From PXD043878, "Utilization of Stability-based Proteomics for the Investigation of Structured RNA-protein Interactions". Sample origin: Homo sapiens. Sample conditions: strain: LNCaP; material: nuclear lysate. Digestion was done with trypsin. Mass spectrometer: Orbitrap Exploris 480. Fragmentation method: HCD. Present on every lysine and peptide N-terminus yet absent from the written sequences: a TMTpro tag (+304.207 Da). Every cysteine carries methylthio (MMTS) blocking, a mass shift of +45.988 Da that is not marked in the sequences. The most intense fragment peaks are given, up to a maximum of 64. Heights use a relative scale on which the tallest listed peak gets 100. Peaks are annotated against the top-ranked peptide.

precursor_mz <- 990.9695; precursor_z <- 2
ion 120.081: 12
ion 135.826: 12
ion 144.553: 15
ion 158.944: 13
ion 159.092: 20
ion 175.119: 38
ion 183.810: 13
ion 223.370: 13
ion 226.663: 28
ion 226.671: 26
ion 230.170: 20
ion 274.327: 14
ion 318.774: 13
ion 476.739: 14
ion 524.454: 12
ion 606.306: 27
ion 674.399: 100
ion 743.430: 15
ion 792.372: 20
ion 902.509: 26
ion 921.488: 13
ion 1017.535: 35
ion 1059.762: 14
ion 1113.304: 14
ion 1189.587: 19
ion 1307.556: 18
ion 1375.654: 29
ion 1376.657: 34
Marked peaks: {"674.399": "y5", "175.119": "y1", "1017.535": "y8", "1376.657": "y12 13C", "1375.654": "y12", "606.306": "b3", "902.509": "y7", "159.092": "W immonium", "792.372": "b5", "1189.587": "y10", "1307.556": "b10"}
Leading candidate: GEDGEGDDLDLWTVR
How sure: 0.90
Elemental formula: C78[13C]7H130N20[15N]2O32 | Theoretical neutral mass: 1979.9397 Da | Precursor mass error: -7.7 ppm | Share of listed intensity explained: 59% | Organism: Homo sapiens | Termini: one end was not made by the enzyme | Order taken from the database: G1-D3, G4-E5, G6-D7, L9-D10, L11-V14